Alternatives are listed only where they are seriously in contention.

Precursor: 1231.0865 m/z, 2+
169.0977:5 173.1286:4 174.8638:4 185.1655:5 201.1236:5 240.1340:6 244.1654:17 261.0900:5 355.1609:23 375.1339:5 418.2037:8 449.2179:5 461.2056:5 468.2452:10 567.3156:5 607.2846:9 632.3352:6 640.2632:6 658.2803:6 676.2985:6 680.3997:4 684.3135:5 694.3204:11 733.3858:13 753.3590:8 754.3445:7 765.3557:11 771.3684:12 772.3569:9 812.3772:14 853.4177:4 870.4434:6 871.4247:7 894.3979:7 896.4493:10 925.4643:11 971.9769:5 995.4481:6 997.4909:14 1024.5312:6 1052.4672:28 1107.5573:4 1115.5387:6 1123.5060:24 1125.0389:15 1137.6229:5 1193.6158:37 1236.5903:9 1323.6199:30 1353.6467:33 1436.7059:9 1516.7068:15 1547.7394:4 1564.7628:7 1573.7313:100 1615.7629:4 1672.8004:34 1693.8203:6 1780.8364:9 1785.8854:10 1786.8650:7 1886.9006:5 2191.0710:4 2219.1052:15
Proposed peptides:
1. TVMENTLVGYC[+57.0215]PVTYTTLNER [99%]
PTMs: carbamidomethylation on C11; Molecular formula: C106H169N27O36S2; Precursor error: -3.3 ppm; Source protein: Vitellogenin (NEMVEDRAFT_v1g205229, A7S177); Protein's organism: Nematostella vectensis; Specificity: one end was not made by the enzyme; Order not shown by the fragments: T1-V2, M3-E4, N5-T6, P12-V13, T17-L18, N19-R21
Fragment matches: 173.1286: a2 | 201.1236: b2 | 261.0900: ME internal | 375.1339: MEN internal | 418.2037: y3 | 461.2056: b4 | 632.3352: y5 | 658.2803: b6-H2O | 676.2985: b6 | 733.3858: y6 | 771.3684: b7-H2O | 772.3569: b7-NH3 | 870.4434: b8-H2O | 871.4247: b8-NH3 | 896.4493: y7 | 997.4909: y8 | 1193.6158: y10 | 1353.6467: y11 | 1516.7068: y12 | 1547.7394: b14-H2O | 1573.7313: y13 | 1672.8004: y14 | 1785.8854: y15

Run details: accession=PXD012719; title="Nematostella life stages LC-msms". Organism of origin: Nematostella vectensis. The peptides come from proteins digested with trypsin. Measured on Q Exactive (HCD).